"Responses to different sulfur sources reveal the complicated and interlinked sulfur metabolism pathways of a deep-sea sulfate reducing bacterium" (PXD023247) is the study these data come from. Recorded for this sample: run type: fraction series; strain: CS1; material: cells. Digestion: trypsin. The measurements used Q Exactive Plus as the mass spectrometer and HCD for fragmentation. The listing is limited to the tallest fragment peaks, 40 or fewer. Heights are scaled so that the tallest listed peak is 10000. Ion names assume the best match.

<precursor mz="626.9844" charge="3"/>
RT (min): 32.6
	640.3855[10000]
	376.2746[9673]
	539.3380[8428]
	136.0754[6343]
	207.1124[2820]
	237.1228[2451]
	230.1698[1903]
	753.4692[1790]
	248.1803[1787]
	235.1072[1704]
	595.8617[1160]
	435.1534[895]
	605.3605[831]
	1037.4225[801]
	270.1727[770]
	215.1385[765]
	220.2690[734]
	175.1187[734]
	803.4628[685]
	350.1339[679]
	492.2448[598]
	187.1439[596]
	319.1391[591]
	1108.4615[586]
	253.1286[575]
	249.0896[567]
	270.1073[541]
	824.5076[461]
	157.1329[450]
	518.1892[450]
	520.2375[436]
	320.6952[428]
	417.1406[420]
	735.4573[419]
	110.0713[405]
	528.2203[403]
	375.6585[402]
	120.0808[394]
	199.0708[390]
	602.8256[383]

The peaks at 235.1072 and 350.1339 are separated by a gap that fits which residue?
The gap is 115.0267, which matches aspartate (D), residue mass 115.0269.

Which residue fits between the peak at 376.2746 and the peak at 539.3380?
Taking the difference yields 163.0634, in agreement with tyrosine (Y), residue mass 163.0633.

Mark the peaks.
{"640.3855": "y3", "376.2746": "y1", "539.3380": "y2", "136.0754": "imm(Y)", "207.1124": "a2", "230.1698": "whole tag", "753.4692": "y4", "235.1072": "b2", "435.1534": "int(TM(+15.99)AD)", "1037.4225": "b10-H2O", "270.1727": "y2++", "215.1385": "int(LT)", "350.1339": "b3", "492.2448": "a5", "187.1439": "int(LT-CO)", "1108.4615": "b11-H2O", "249.0896": "int(TM(+15.99))", "824.5076": "y5", "520.2375": "b5", "320.6952": "y3++", "735.4573": "y4-H2O"}

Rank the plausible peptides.
YADGLTM(+15.99)ADTAITYK(+229.16)
Certainty: 0.99
Could also be: none

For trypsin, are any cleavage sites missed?
It has none.

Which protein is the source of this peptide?
Glutamine synthetase (DQK91_03950, A0A6P1ZJN8), residues 202 to 216.

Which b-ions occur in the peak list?
b2, b3 and b5.

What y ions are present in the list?
y1, y2, y3, y4 and y5.